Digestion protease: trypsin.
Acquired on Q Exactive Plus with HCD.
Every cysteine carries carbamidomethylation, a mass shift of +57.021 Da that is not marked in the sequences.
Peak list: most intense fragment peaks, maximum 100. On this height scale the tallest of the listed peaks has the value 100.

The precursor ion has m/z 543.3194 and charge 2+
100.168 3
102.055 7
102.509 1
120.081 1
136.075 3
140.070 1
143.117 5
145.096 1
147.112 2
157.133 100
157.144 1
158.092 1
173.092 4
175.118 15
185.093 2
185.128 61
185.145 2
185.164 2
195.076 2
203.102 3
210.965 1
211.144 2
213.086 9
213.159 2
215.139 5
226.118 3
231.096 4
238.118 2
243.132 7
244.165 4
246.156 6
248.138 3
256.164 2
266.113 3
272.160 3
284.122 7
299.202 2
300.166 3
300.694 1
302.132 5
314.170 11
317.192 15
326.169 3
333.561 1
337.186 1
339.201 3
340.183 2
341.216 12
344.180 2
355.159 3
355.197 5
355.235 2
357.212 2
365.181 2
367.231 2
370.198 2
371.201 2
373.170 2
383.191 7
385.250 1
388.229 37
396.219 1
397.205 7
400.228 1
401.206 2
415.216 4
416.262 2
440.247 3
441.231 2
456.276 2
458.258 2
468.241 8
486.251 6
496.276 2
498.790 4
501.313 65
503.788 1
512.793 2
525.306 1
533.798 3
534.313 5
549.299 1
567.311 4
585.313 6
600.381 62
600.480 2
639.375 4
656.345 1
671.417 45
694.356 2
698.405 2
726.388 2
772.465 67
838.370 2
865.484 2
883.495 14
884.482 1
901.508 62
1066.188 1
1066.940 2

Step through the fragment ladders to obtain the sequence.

Since the precursor at m/z 543.3194 has charge 2+, its neutral mass is 1084.624 Da.

y series, C-terminal residue first, counted from water plus a proton (19.018):
y1 175.118: +156.100 = R
y2 246.156: +71.038 = A
y3 317.192: +71.036 = A
y4 388.229: +71.037 = A
y5 501.313: +113.084 = L/I
y6 600.381: +99.068 = V
y7 671.417: +71.036 = A
y8 772.465: +101.048 = T
y9 901.508: +129.043 = E
From the final y ion to the whole peptide (MH+): 184.12 = a gap consistent with A + L/I

Start at 1.007 (a proton) and follow the b series from the N-terminus:
b2 185.128: +184.121 = a gap consistent with A + L/I
b3 314.170: +129.042 = E
b4 415.216: +101.046 = T
b5 486.251: +71.035 = A
b7 698.405: +212.154 = a gap consistent with L/I + V

What the steps support is <gap 184.121>ETAVLAAAR; they leave the rest open. Mass does not tell L from I, so L stands for either.

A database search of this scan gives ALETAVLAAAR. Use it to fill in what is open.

- AL: calculated 184.121, observed 184.121
Whole peptide: calculated 1084.624 Da, measured 1084.624.

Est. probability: 99%
Fragment assignments:
102.06 → imm. E
145.10 → int. TA-CO
157.13 → a2
158.09 → y1-NH3
173.09 → int. TA
175.12 → y1
185.13 → b2
185.16 → int. VL-CO
203.10 → int. ET-CO
213.09 → int. ET-H2O
213.16 → int. VL
215.14 → int. LE-CO
231.10 → int. ET
243.13 → int. LE
246.16 → y2
256.16 → int. LAA
272.16 → int. TAV
284.12 → int. ETA-H2O
300.17 → y3-NH3
300.69 → y6²⁺
302.13 → int. ETA
314.17 → b3
317.19 → y3
326.17 → int. LET-H2O
344.18 → int. LET
355.24 → int. AVLA
371.20 → y4-NH3
388.23 → y4
397.21 → b4-H2O
415.22 → b4
458.26 → a5
468.24 → b5-H2O
486.25 → b5
498.79 → y10-H2O²⁺
501.31 → y5
534.31 → precursor-H2O²⁺
567.31 → b6-H2O
600.38 → y6
671.42 → y7
698.41 → b7
772.47 → y8
883.50 → y9-H2O
884.48 → y9-NH3
901.51 → y9